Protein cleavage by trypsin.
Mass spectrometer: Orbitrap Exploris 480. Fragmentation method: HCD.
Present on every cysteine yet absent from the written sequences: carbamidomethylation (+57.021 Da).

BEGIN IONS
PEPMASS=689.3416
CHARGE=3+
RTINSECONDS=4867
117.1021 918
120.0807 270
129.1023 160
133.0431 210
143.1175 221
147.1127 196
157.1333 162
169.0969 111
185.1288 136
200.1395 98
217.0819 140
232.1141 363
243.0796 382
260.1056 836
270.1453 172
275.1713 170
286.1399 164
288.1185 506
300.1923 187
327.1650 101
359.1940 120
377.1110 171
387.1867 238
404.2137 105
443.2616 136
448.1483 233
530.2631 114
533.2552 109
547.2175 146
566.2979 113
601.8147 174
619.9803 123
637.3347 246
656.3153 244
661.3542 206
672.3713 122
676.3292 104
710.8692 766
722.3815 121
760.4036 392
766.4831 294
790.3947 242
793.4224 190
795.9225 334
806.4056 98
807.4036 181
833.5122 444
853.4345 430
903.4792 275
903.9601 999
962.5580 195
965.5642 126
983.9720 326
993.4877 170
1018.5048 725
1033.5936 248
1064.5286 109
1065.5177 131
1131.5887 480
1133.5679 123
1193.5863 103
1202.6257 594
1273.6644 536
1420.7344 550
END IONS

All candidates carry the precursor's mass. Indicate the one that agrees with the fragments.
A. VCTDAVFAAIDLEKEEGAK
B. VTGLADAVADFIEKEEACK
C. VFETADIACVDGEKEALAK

Choice A (VCTDAVFAAIDLEKEEGAK). b and y ions matched to peaks: 23 for A, 2 for B and 2 for C.

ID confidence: 99%
Peak annotations: 147.1127 is y1; 275.1713 is y3; 404.2137 is y4; 533.2552 is y5; 661.3542 is y6; 790.3947 is y7; 903.4792 is y8; 1018.5048 is y9; 1131.5887 is y10; 566.2979 is y10++; 1202.6257 is y11; 601.8147 is y11++; 1273.6644 is y12; 637.3347 is y12++; 1420.7344 is y13; 710.8692 is y13++; 760.4036 is y14++; 795.9225 is y15++; 853.4345 is y16++; 903.9601 is y17++; 983.9720 is y18++; 656.3153 is y18+++; 260.1056 is b2; 547.2175 is b5; 129.1023 is y1-H2O; 200.1395 is y2-H2O; 387.1867 is y4-NH3; 232.1141 is a2; 157.1333 is internal AI-CO; 185.1288 is internal AI; 217.0819 is internal TD; 286.1399 is internal DAV; 288.1185 is internal TDA; 377.1110 is internal CTD; 448.1483 is internal CTDA; 120.0807 is F immonium; 133.0431 is C(cam) immonium